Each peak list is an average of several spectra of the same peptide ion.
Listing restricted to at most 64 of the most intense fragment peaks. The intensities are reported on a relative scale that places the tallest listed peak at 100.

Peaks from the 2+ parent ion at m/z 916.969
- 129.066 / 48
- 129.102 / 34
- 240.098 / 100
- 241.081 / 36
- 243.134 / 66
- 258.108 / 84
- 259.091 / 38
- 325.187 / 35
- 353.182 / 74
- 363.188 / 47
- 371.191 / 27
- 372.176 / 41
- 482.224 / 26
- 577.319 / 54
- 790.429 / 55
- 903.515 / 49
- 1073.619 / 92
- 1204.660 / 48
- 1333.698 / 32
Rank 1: EQLEEMGLINVTLSEK (confidence 99%)
Elemental formula: C78H133N19O29S; Calculated mass: 1831.9237 Da; Share of listed intensity explained: 92%; Protein's organism: Escherichia coli; Order not fixed by the main ion series: E1-Q2, G7-L8, N10-V11, T12-L13, S14-K16
Matched peaks: {"129.102": "y1-H2O", "240.098": "b2-H2O", "241.081": "b2-NH3", "243.134": "int LE", "258.108": "b2", "259.091": "int EE", "353.182": "b3-H2O", "363.188": "y3", "371.191": "b3", "372.176": "int LEE", "482.224": "b4-H2O", "577.319": "y5", "790.429": "y7", "903.515": "y8", "1073.619": "y10", "1204.660": "y11", "1333.698": "y12"}

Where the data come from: Source species: Escherichia coli. Acquired with HCD fragmentation.